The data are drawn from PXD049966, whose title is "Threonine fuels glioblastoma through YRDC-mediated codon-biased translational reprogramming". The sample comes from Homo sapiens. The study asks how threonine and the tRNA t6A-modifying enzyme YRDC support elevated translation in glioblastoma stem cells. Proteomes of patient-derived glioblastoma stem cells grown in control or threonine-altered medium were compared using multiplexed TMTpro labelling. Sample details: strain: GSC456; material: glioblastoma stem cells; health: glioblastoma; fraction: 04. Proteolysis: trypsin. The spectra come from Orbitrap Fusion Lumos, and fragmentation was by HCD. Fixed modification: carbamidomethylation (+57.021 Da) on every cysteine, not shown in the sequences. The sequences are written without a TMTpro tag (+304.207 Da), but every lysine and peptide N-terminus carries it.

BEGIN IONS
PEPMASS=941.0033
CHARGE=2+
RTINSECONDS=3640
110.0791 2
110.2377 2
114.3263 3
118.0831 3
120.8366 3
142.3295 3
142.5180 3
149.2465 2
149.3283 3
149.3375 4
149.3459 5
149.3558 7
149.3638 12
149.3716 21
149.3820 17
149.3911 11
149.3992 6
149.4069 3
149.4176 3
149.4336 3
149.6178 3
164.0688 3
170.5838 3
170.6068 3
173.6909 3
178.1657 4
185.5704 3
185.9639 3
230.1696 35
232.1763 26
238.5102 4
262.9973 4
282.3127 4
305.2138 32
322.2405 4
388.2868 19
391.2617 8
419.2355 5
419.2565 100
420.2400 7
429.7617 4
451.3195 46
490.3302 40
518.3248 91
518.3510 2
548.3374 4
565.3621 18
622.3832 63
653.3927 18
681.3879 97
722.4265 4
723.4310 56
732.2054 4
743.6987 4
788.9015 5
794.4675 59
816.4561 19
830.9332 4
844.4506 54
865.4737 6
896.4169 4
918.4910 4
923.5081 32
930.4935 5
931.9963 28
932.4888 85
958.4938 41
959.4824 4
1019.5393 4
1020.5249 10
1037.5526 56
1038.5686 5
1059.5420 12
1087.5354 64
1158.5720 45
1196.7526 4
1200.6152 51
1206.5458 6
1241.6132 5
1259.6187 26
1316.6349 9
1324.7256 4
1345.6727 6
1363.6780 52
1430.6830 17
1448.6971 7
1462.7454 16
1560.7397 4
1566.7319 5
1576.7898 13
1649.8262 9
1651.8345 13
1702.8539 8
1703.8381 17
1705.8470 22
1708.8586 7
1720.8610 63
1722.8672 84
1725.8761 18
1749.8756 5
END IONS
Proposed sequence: NVYYNEATGNK
Probability correct: 99%
Calculated monoisotopic mass: 1879.9925 Da; Mass error: -0.3 ppm; Explained intensity: 68%; Cleavages seen: 10 of 10; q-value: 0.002; Source protein: Tubulin beta-2B chain (TUBB2B, Q9BVA1); Residues: 48-58; Neutral mass: 1879.992 Da; Stretches of unproven order: none
Assignments: b1 = 419.26, b3 = 681.39, b2 = 518.32, parent-17^2+ = 932.49, b6 = 1087.54, y3 = 622.38, y5 = 794.47, y7 = 1037.55, y4 = 723.43, b4 = 844.45, y9 = 1363.68, y8 = 1200.62, y1 = 451.32, b7 = 1158.57, b5 = 958.49, a2 = 490.33, intact tag = 305.21, y6 = 923.51, parent-18^2+ = 932.00, b8 = 1259.62, a4 = 816.46, y2 = 565.36, a3 = 653.39, b10 = 1430.68, y10 = 1462.75, a6 = 1059.54, y7-17 = 1020.52, b9 = 1316.63, a1 = 391.26, y9-18 = 1345.67, a5 = 930.49, b8-18 = 1241.61, y7-18 = 1019.54, y2-17 = 548.34